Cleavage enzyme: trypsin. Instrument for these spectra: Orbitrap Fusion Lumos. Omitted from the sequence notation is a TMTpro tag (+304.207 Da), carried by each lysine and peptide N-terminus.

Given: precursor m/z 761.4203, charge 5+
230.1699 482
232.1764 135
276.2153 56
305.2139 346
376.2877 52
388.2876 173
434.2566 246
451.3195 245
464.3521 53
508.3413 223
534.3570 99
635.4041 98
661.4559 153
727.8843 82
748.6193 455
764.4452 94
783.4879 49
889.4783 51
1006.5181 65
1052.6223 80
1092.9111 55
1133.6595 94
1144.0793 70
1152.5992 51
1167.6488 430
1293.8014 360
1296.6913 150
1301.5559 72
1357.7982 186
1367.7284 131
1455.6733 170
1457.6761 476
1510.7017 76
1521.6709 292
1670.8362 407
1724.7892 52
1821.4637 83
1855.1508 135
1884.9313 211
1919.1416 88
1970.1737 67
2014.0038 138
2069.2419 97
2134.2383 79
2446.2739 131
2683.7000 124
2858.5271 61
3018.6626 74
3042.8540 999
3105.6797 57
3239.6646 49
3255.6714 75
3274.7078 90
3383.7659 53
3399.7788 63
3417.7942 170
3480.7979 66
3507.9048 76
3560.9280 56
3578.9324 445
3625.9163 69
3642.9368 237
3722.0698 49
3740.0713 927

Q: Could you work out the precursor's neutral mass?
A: First m/z − 1.00728, then × 5: 3802.065 Da.

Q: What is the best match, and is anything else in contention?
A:
#1 EGKEDEASTDVDEKPKETM(ox)K | secure

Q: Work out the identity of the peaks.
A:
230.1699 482 unassigned
232.1764 135 unassigned
276.2153 56 unassigned
305.2139 346 tag ion
376.2877 52 unassigned
388.2876 173 unassigned
434.2566 246 b1
451.3195 245 y1
464.3521 53 unassigned
508.3413 223 unassigned
534.3570 99 y2-CH4SO
635.4041 98 y3-CH4SO
661.4559 153 unassigned
727.8843 82 b8^2
748.6193 455 parent-CH4SO^5
764.4452 94 y4-CH4SO
783.4879 49 unassigned
889.4783 51 unassigned
1006.5181 65 unassigned
1052.6223 80 b4
1092.9111 55 unassigned
1133.6595 94 unassigned
1144.0793 70 unassigned
1152.5992 51 unassigned
1167.6488 430 b5
1293.8014 360 y6-CH4SO
1296.6913 150 b6
1301.5559 72 unassigned
1357.7982 186 y6
1367.7284 131 b7
1455.6733 170 unassigned
1457.6761 476 unassigned
1510.7017 76 unassigned
1521.6709 292 unassigned
1670.8362 407 b10
1724.7892 52 unassigned
1821.4637 83 unassigned
1855.1508 135 y8-CH4SO
1884.9313 211 b12
1919.1416 88 y8
1970.1737 67 y9-CH4SO
2014.0038 138 unassigned
2069.2419 97 y10-CH4SO
2134.2383 79 unassigned
2446.2739 131 b14
2683.7000 124 unassigned
2858.5271 61 unassigned
3018.6626 74 unassigned
3042.8540 999 unassigned
3105.6797 57 unassigned
3239.6646 49 unassigned
3255.6714 75 unassigned
3274.7078 90 unassigned
3383.7659 53 unassigned
3399.7788 63 unassigned
3417.7942 170 unassigned
3480.7979 66 unassigned
3507.9048 76 unassigned
3560.9280 56 unassigned
3578.9324 445 unassigned
3625.9163 69 unassigned
3642.9368 237 unassigned
3722.0698 49 unassigned
3740.0713 927 unassigned

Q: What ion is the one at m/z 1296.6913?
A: That's b6 at m/z 1296.6913, in other words the first 6 residues (EGKEDE), charge 1+.

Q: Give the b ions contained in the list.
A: b1, b4, b5, b6, b7, b8, b10, b12 and b14.

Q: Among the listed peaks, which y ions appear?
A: y1, y6 and y8.